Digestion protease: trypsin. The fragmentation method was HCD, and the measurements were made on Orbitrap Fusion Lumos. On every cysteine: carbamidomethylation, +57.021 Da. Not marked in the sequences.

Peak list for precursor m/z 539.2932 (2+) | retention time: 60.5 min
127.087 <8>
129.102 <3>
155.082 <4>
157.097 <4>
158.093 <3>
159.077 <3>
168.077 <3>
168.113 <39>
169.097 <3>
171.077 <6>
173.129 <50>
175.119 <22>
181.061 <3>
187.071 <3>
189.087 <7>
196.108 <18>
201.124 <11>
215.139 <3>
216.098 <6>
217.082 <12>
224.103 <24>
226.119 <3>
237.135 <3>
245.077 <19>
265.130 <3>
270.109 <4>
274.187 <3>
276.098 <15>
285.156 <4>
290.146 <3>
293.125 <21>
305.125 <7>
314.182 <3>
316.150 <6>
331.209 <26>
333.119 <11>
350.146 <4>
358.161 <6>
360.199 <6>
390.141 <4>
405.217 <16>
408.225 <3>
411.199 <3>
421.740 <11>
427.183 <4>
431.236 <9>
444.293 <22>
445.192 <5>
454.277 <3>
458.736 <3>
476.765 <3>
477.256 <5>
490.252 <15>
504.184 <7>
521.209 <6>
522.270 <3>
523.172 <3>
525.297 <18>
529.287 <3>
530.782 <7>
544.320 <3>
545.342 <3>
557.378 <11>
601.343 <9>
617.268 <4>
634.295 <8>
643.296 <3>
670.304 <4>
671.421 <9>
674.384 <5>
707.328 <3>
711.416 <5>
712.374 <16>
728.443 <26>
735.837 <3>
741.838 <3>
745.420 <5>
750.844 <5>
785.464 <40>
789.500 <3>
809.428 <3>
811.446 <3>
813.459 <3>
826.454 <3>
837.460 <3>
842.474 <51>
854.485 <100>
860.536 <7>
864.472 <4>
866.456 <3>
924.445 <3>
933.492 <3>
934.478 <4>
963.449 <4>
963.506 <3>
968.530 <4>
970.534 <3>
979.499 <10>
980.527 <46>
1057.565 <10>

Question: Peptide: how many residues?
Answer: 11 amino acid residues.

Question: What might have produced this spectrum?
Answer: PPGPQGLAGQR (firm)

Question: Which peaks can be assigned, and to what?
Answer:
m/z 980.53: y10
m/z 175.12: y1
m/z 405.22: y8-NH3^2
m/z 712.37: y7-NH3
m/z 601.34: y6
m/z 431.24: y4
m/z 530.78: prec-NH3^2
m/z 360.20: y3
m/z 826.45: y8
m/z 544.32: y5
m/z 963.51: y10-NH3
m/z 866.46: y9-NH3
m/z 158.09: y1-NH3
m/z 809.43: y8-NH3

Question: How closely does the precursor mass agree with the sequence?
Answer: The calculated m/z is 539.2936, so the error is -0.8 ppm.